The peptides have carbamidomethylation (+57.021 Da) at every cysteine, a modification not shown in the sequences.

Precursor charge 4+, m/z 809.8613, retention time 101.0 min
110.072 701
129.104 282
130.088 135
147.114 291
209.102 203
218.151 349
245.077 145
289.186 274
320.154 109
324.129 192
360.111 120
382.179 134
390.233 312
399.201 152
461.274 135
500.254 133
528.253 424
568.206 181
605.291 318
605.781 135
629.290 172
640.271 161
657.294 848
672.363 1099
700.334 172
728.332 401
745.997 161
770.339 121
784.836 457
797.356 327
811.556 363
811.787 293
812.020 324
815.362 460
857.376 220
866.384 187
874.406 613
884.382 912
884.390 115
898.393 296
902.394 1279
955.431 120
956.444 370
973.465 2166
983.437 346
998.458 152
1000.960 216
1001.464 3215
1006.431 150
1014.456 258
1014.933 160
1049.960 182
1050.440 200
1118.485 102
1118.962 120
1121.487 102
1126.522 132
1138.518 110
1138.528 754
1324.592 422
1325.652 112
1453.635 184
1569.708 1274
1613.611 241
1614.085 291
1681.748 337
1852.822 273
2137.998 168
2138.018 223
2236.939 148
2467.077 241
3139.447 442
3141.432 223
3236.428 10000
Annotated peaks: y1 +K (147.114), y2 +A (218.151), y3 +A (289.186), y4 +T (390.233), y5 +A (461.274), y7 +PN (672.363), y18^2 (1014.456), y19^2 +A (1049.960), y20^2 +H (1118.485), y20^3 (745.997), b5 (528.253), b6 +E (657.294), b7 +A (728.332), b8 +S (815.362), b9 +S (902.394), b10 +V (1001.464), b11 +H (1138.528), b12^2 +A (605.291), b13 +D (1324.592), b14 +E (1453.635), b15^2 +D (784.836), b16 +L (1681.748), b17^2 +N (898.393), b18 +G (1852.822), b21^2 +PYE (1121.487), b27^3 (983.437), y1-18 (129.104), y1-17 (130.088), y19-98^2 (1000.960), y20-98 (2137.998), b4-17 (382.179), b6-17 (640.271), b8-18 (797.356), b9-18 (884.390), b23-98 (2467.077), a7 (700.334), a9 (874.406), precursor (3236.428), int. HA (209.102), int. DE (245.077), int. HAD (324.129), imm H (110.072)
Interpretation: RGANEEASSVHADEDLNGPYERS(+79.97)PNATAAK
Confidence in the match: 95%
Formula: C129H203N42O54P; Explained intensity: 73%; Bonds covered: 21 of 29; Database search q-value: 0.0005; Measured neutral mass: 3235.416 Da; Residues whose order the peaks leave open: R1-E5, P19-E21, R22-S23, P24-N25

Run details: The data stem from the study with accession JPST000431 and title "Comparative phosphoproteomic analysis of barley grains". Conditions of this sample: organism: Hordeum vulgare; material: seed embryo; extract: phosphopeptide enrichment (HAMMOC). Proteolysis was carried out with trypsin. Spectrometer: TripleTOF 5600.